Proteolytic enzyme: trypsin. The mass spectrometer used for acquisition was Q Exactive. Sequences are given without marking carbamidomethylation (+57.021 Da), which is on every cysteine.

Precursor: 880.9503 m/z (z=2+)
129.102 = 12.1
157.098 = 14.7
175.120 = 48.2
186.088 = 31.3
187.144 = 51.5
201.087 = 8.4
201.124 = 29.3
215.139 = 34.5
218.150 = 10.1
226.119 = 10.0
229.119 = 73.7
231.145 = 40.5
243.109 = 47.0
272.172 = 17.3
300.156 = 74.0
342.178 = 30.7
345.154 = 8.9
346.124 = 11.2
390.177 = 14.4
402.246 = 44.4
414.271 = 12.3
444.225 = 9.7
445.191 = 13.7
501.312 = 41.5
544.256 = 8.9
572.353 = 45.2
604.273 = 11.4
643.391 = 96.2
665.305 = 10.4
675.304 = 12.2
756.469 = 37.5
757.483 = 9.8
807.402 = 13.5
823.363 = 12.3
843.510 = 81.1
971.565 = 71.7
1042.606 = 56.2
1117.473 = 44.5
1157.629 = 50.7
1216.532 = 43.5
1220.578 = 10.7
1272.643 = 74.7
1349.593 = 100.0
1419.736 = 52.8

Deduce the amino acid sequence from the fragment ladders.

The neutral mass is 1759.886 Da for the 2+ precursor at m/z 880.9503.

y series, read from the C-terminus, starting from water plus a proton (19.018):
y1 175.120: +156.102 = R
y3 402.246: +227.126 = a gap that may be A + R, or L/I + N, or Q + V (this step gives no order)
y4 501.312: +99.066 = V
y5 572.353: +71.041 = A
y6 643.391: +71.038 = A
y7 756.469: +113.078 = L/I
y8 843.510: +87.041 = S
y9 971.565: +128.055 = Q
y10 1042.606: +71.041 = A
y11 1157.629: +115.023 = D
y12 1272.643: +115.014 = D
From the final y ion to the whole peptide (MH+): 488.25 = a gap that this step does not resolve

Stepping through the b ions from the N-terminus, beginning from a proton (1.007):
b? 157.098: +156.091 = a gap that may be R, or G + V (this step gives no order)
b? 342.178: +185.080 = a gap that may be A + N, or G + Q (this step gives no order)
b? 604.273: +262.095 = a gap that may be D + F, or M + M (this step gives no order)

Joining the ladders at b 342.178 and y 1272.643: 147.08 = F

Together the steps give [156.091 Da][185.080 Da]FDDAQSLAAV[227.126 Da]R, with each open stretch written as its mass. Each L may be isoleucine.

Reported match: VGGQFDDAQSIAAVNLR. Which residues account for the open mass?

156.091 Da is VG, whose residues add up to 156.090.
185.080 Da is GQ, whose residues add up to 185.080.
227.126 Da is NL, whose residues add up to 227.127.
Calculated mass 1759.885 Da; observed 1759.886 Da.

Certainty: 99%
Assigned peaks:
| m/z | ion |
|---|---|
| 129.102 | a2 |
| 157.098 | b2 |
| 175.120 | y1 |
| 186.088 | int GQ |
| 201.124 | int SI |
| 243.109 | int GGQ |
| 342.178 | b4 |
| 390.177 | int GGQF |
| 402.246 | y3 |
| 501.312 | y4 |
| 572.353 | y5 |
| 604.273 | b6 |
| 643.391 | y6 |
| 756.469 | y7 |
| 843.510 | y8 |
| 971.565 | y9 |
| 1042.606 | y10 |
| 1157.629 | y11 |
| 1272.643 | y12 |
| 1419.736 | y13 |